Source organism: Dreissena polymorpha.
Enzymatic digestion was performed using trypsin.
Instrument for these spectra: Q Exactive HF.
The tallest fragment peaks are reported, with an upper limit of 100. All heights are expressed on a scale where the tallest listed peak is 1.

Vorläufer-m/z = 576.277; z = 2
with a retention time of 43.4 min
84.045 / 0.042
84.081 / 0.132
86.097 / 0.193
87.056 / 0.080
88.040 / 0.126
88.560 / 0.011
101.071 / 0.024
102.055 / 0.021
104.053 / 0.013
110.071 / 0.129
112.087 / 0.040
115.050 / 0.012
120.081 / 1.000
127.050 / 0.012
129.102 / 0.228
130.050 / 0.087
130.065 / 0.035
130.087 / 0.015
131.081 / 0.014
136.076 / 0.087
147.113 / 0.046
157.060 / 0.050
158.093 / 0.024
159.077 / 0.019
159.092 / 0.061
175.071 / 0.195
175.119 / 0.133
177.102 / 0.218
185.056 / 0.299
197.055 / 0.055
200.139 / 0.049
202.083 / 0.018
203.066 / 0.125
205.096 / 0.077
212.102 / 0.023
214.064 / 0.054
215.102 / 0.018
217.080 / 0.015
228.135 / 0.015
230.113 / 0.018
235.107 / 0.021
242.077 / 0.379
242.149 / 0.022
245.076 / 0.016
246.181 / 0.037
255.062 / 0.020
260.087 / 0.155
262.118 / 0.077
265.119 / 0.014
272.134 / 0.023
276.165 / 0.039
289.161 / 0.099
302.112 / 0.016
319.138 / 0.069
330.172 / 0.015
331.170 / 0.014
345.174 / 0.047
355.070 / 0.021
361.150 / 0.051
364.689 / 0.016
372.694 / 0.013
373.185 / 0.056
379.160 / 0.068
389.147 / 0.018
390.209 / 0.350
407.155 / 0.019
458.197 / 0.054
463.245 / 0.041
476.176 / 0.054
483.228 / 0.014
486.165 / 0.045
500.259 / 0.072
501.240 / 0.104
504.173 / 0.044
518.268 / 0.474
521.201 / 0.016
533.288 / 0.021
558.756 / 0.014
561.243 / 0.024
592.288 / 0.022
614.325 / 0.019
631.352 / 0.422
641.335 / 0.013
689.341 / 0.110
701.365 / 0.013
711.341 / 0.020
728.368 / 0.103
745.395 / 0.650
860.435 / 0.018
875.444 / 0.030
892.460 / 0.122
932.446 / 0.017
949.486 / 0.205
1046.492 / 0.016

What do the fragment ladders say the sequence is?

In neutral form, the 2+ precursor at m/z 576.277 has a mass of 1150.539 Da.

y-ion series, C-terminus onward, starting at 19.018 (water plus a proton):
y1 175.119: +156.101 = R
y2 289.161: +114.042 = N
y3 390.209: +101.048 = T
y4 518.268: +128.059 = Q
y5 631.352: +113.084 = L/I
y6 745.395: +114.043 = N
y7 892.460: +147.065 = F
y8 949.486: +57.026 = G
End of the y ladder to MH+: 202.06 = possibly A + M, or D + S (order not shown)

b-ion ladder, read starting at the N-terminus, from a single proton (1.007):
b2 203.066: +202.059 = possibly A + M, or D + S (order not shown)
b3 260.087: +57.021 = G
b4 407.155: +147.068 = F
b5 521.201: +114.046 = N

Sequence with mass gaps: <202.059>GFNLQTNR. L = Leu or Ile.

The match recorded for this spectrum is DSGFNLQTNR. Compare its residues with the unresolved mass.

202.059 = DS (calculated 202.059)
Peptide mass: 1150.537 Da (calculated).

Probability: 99%
Fragment annotation: {"175.12": "y1 +R", "289.16": "y2 +N", "390.21": "y3 +T", "518.27": "y4 +Q", "631.35": "y5 +L", "745.40": "y6 +N", "892.46": "y7 +F", "949.49": "y8 +G", "203.07": "b2 +DS", "260.09": "b3 +G", "407.16": "b4 +F", "521.20": "b5 +N", "158.09": "y1-NH3", "272.13": "y2-NH3", "373.19": "y3-NH3", "500.26": "y4-H2O", "501.24": "y4-NH3", "614.33": "y5-NH3", "728.37": "y6-NH3", "364.69": "y6-NH3^2+", "875.44": "y7-NH3", "185.06": "b2-H2O", "242.08": "b3-H2O", "389.15": "b4-H2O", "504.17": "b5-NH3", "88.04": "a1", "175.07": "a2", "379.16": "a4", "177.10": "internal-GF-CO", "200.14": "internal-NL-CO", "205.10": "internal-GF", "212.10": "internal-QT-H2O", "228.14": "internal-NL", "230.11": "internal-QT", "242.15": "internal-LQ", "262.12": "internal-FN", "319.14": "internal-GFN", "84.05": "immonium Q-NH3", "86.10": "immonium L/I", "87.06": "immonium N", "101.07": "immonium Q", "112.09": "immonium R-NH3", "120.08": "immonium F"}